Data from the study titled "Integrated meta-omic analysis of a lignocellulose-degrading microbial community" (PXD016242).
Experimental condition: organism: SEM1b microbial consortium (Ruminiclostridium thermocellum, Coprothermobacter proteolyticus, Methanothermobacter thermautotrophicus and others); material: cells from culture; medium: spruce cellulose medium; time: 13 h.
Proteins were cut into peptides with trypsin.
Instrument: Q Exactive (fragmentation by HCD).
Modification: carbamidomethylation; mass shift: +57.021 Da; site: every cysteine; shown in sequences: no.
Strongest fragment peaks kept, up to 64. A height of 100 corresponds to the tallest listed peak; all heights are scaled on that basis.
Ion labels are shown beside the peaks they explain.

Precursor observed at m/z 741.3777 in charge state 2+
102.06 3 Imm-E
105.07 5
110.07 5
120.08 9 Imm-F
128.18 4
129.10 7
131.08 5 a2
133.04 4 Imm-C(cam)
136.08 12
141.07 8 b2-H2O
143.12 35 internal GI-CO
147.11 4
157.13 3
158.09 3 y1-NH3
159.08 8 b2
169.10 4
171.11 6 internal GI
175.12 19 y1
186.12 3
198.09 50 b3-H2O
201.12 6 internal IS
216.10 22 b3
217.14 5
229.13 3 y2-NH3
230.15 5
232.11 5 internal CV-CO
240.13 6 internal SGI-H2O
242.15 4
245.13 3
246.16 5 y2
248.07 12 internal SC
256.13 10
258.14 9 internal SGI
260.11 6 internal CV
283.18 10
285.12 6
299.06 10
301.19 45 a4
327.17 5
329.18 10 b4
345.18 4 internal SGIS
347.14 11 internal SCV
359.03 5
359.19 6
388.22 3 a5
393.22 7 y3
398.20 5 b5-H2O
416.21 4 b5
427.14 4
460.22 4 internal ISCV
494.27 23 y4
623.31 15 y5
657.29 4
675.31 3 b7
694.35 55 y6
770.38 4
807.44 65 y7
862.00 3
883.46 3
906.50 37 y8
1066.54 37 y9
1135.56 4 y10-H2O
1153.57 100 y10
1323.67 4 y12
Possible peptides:
#1 ASGISCVIAETFAR: 99%
Elemental formula: C63H104N18O21S
Monoisotopic mass: 1480.7344 Da
Error: +4.3 ppm
Protein's organism: Acetivibrio thermocellus
Order taken from the database: A1-S2